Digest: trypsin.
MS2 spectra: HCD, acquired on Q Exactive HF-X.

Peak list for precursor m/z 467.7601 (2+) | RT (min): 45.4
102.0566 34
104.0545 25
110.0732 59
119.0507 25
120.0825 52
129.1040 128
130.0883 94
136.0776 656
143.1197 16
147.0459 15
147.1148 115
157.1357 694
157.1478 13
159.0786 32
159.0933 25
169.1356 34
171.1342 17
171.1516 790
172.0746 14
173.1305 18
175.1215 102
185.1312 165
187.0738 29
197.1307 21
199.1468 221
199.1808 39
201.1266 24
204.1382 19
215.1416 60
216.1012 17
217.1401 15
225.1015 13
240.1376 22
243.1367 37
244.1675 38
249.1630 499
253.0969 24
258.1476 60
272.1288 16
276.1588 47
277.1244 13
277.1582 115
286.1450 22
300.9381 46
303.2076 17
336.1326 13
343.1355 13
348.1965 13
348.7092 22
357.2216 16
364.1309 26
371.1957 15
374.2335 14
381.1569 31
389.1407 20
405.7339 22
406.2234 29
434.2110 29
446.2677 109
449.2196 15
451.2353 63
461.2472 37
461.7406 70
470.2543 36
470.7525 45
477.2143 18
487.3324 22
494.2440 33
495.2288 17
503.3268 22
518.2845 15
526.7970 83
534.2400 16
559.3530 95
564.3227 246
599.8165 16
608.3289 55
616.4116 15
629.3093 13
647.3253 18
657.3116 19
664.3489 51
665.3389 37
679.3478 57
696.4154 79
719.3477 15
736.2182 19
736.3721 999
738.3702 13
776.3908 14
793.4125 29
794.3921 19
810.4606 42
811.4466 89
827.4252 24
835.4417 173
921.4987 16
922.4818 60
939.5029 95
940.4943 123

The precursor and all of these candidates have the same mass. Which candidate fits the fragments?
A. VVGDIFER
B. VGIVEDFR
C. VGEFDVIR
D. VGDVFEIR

Select A (VVGDIFER). Looking at matched b and y ions, we get 8 for A, 2 for B, 3 for C and 5 for D.

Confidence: very high, 99%
Explained peaks: 175.1215 -> y1; 451.2353 -> y3; 564.3227 -> y4; 679.3478 -> y5; 736.3721 -> y6; 835.4417 -> y7; 199.1468 -> b2; 371.1957 -> b4; 434.2110 -> y3-NH3; 719.3477 -> y6-NH3; 171.1516 -> a2; 272.1288 -> internal VGD; 286.1450 -> internal GDI; 102.0566 -> Imm-E; 120.0825 -> Imm-F
Probably co-isolated: ALYIENHLGIEK [z=3] - 147.1148 -> y1; 185.1312 -> b2; 276.1588 -> y2; 348.1965 -> b3; 446.2677 -> y4; 559.3530 -> y5; 696.4154 -> y6; 810.4606 -> y7; 939.5029 -> y8